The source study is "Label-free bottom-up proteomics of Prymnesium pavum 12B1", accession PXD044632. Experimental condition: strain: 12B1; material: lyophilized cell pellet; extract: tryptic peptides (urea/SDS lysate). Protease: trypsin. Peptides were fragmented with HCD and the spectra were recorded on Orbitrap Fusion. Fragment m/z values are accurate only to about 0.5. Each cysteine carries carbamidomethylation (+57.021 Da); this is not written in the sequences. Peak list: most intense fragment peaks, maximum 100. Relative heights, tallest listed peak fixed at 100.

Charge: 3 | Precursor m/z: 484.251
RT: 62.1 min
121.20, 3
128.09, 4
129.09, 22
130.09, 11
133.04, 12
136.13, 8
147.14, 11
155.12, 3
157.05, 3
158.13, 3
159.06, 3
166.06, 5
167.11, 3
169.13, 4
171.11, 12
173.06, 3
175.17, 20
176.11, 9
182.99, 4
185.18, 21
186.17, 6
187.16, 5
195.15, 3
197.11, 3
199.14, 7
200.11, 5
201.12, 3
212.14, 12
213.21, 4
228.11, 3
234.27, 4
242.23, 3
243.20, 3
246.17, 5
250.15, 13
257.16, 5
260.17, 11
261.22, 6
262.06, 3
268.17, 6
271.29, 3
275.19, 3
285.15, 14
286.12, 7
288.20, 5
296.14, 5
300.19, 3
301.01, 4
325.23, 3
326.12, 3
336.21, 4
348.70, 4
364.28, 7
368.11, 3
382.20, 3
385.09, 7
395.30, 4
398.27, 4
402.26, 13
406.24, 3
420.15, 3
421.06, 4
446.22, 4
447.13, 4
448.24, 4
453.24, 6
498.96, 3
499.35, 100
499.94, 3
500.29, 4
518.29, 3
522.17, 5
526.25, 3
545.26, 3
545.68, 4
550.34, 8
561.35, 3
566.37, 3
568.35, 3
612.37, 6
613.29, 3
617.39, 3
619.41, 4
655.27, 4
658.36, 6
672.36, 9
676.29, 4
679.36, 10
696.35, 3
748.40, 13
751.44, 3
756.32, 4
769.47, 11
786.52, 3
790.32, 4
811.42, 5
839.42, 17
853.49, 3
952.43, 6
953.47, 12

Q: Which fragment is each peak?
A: {"y1": 175.17, "y2": 288.20, "y3": 402.26, "y4": 499.35, "y4(2+)": 250.15, "y5": 612.37, "b3": 364.28, "b5": 550.34, "b6": 679.36, "b7": 839.42, "b8": 952.43}

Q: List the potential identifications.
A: LLHGEECLPNIR
Probability: 99%
Competing matches: none close

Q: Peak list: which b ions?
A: b3, b5, b6, b7 and b8.

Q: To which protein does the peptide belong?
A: Tyrosine--tRNA ligase (AB1Y20_001405, A0AB34K7N4), residues 367 to 378.

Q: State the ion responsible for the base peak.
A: The peak at m/z 499.35 comes from y4, that is, the last 4 residues (PNIR), charge 1+.

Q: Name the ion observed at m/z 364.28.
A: The peak at m/z 364.28 belongs to b3, i.e. the first 3 residues (LLH), charge 1+.